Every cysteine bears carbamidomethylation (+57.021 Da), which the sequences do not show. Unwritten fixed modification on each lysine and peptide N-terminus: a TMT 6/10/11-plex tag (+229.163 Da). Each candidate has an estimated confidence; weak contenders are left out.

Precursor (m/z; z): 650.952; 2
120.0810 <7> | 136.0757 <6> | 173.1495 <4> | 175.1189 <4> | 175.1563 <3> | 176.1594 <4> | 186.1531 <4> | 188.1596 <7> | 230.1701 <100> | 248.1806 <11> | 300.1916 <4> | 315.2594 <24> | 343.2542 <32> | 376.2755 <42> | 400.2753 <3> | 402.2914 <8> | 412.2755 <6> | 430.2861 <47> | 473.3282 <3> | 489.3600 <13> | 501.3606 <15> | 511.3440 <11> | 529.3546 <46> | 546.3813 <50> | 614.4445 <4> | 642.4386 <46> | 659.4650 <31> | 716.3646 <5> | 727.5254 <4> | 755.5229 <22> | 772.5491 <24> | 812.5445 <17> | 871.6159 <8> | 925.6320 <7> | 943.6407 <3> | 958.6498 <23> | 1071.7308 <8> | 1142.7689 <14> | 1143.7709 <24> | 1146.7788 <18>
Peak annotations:
| m/z | ion |
|---|---|
| 230.1701 | cleaved tag |
| 300.1916 | SVL internal |
| 315.2594 | a1 |
| 343.2542 | b1 |
| 376.2755 | y1 |
| 402.2914 | a2 |
| 412.2755 | b2-H2O |
| 430.2861 | b2 |
| 489.3600 | y2 |
| 501.3606 | a3 |
| 511.3440 | b3-H2O |
| 529.3546 | b3 |
| 546.3813 | y3 |
| 614.4445 | a4 |
| 642.4386 | b4 |
| 659.4650 | y4 |
| 727.5254 | a5 |
| 755.5229 | b5 |
| 772.5491 | y5 |
| 812.5445 | b6 |
| 871.6159 | y6 |
| 925.6320 | b7 |
| 958.6498 | y7 |
Putative peptide: LSVLLGLK 0.99
Modified residues: only the fixed ones
Formula: C56[13C]8H115N11[15N]2O14
Monoisotopic mass: 1299.8896 Da
Share of listed intensity explained: 82%
Backbone bonds with an ion: 7 of 7
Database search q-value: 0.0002
Taxon: Homo sapiens

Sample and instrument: Species of origin: Homo sapiens. Recorded for this sample: material: lung tissue; clinical group: never-smoker lung adenocarcinoma without EGFR or ALK alteration; extract: tryptic peptides, high-pH reversed-phase fraction, global proteome; fraction: 19. Proteins were proteolysed with trypsin. Precursors were fragmented using HCD; instrument: Q Exactive.